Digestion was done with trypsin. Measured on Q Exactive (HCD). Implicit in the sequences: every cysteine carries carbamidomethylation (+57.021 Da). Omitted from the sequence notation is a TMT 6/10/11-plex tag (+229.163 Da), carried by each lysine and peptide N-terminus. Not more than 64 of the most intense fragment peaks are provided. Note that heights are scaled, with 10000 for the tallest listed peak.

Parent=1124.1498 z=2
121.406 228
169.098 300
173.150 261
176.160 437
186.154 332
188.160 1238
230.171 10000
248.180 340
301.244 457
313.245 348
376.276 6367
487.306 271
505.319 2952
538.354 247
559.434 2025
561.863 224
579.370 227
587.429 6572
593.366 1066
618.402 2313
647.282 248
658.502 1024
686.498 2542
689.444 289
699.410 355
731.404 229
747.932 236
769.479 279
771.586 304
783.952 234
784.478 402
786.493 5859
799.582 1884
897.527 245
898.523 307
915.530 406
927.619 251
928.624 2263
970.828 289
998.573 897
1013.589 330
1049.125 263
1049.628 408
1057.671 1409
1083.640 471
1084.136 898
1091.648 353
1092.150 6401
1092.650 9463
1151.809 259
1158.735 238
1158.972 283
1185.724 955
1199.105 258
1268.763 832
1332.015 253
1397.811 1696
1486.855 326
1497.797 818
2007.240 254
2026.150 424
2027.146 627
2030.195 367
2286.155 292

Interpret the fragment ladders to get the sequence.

Converting the precursor at m/z 1124.1498 (2+) to neutral mass gives 2246.285 Da.

y fragments, read from the C-terminus, starting with one water and one proton (19.018):
y1 376.276: +357.258 = K(+229.16)
y2 505.319: +129.043 = E
y3 618.402: +113.083 = L/I
y4 689.444: +71.042 = A
y5 786.493: +97.049 = P
y6 915.530: +129.037 = E
Taking the last y ion from MH+ leaves 1331.76 = an unread stretch

b ladder, starting at 1.007 for a proton, read from the N-terminus:
b1 587.429: +586.422 = K(+229.16) with the terminal +229.16
b2 686.498: +99.069 = V
b3 799.582: +113.084 = L/I
b4 928.624: +129.042 = E
b5 1057.671: +129.047 = E
b6 1185.724: +128.053 = Q

b 1185.724 plus y 915.530 differs from the neutral mass plus two protons by 147.05 = M(+15.99)

KVIEEQM[Oxidation]EPALEK is the matched peptide, and its calculated mass is 2246.280 Da. The steps do not tell L from I, so the letters chosen there are not shown by the ladders.

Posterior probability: 0.99
Annotation:
169.10,int PA
230.17,tag ion
376.28,y1
487.31,y2-18
505.32,y2
559.43,a1
587.43,b1
593.37,b6^2+
618.40,y3
658.50,a2
686.50,b2
689.44,y4
731.40,b8^2+
771.59,a3
786.49,y5
799.58,b3
897.53,y6-18
915.53,y6
928.62,b4
998.57,y7-64
1057.67,b5
1092.15,precursor-64^2+
1092.65,precursor-64^2+ M+1
1185.72,b6
1268.76,b7-64
1397.81,b8-64
1497.80,y11-64